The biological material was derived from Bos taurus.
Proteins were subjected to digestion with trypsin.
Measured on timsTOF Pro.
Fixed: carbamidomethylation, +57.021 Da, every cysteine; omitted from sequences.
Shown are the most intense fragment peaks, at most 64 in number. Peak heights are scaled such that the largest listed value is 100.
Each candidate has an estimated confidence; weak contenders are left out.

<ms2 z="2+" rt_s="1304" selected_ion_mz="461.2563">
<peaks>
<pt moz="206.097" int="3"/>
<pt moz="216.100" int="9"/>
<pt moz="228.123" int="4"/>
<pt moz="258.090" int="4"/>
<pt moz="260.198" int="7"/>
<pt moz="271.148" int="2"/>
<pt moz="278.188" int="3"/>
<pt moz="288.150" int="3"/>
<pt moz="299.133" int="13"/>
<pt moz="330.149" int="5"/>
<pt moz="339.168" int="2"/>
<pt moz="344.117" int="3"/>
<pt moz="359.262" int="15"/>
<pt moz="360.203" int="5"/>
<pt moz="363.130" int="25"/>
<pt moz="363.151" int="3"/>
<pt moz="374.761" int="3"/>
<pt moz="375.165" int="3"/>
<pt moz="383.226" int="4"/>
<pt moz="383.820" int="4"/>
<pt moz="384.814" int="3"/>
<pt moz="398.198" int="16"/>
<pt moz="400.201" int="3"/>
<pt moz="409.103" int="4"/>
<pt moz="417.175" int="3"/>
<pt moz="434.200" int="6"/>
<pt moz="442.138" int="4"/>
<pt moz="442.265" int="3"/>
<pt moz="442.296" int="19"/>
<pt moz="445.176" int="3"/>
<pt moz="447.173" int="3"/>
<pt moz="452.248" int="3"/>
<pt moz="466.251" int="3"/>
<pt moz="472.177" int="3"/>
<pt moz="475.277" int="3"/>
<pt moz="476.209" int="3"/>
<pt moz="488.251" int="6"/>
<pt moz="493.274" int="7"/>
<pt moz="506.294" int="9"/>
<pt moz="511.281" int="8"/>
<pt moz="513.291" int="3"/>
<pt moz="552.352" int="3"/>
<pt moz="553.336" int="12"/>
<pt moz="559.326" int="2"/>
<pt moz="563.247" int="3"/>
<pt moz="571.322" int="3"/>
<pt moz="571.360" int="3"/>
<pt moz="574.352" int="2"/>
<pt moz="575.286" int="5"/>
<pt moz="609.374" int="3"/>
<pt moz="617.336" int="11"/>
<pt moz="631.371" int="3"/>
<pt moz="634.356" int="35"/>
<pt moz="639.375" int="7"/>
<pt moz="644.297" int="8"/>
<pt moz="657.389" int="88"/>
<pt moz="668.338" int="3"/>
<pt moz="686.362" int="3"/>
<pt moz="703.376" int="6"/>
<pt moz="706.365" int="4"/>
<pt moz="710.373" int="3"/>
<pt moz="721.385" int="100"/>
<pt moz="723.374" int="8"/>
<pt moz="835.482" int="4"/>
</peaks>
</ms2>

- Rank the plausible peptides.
  1. SLSQM(ox)VLK - very strong

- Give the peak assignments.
  260.198,y_2 +LK
359.262,y_3 +V
506.294,y_4 +M(ox)
634.356,y_5 +Q
721.385,y_6 +S
288.150,b_3 +SLS
563.247,b_5 +QM(ox)
442.296,y_4-CH4SO
617.336,y_5-NH3
657.389,y_6-CH4SO
703.376,y_6-H2O
398.198,b_4-H2O
644.297,b_6-H2O
452.248,p-H2O++
363.130,internal SQM(ox)
375.165,internal QM(ox)V
488.251,internal QM(ox)VL